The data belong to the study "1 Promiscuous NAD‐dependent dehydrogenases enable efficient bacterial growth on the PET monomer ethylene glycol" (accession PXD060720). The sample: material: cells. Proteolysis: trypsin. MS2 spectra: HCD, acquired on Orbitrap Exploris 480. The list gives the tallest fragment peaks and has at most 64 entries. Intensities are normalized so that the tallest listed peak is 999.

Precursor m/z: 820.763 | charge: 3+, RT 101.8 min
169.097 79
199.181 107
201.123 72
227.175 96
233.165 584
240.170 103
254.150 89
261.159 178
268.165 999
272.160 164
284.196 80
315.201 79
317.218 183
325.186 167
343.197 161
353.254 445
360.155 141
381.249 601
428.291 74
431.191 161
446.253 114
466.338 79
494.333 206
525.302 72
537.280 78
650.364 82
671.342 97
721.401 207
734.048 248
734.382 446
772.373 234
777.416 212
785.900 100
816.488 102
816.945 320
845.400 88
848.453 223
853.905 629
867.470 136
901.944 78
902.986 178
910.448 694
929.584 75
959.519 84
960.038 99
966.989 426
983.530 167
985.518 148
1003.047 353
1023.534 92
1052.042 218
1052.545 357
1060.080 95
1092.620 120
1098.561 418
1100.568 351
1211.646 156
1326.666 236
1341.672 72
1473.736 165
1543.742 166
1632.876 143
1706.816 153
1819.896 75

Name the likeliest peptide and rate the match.
LFPGLIIYSDELNHASMIEGIK [secure, 99%]

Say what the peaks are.
233.165 (a2), 261.159 (b2), 268.165 (int PGL), 284.196 (int GLI), 317.218 (y3), 381.249 (int PGLI), 494.333 (int PGLII), 671.342 (y12(2+)), 734.048 (y20(3+)), 734.382 (y20(3+) iso1), 772.373 (y14(2+)), 777.416 (y7), 845.400 (y15-17(2+)), 848.453 (y8), 853.905 (y15(2+)), 910.448 (y16(2+)), 966.989 (y17(2+)), 985.518 (y9), 1023.534 (y18(2+)), 1052.042 (y19(2+)), 1052.545 (y19(2+) iso1), 1100.568 (y20(2+)), 1341.672 (y12), 1543.742 (y14), 1706.816 (y15), 1819.896 (y16)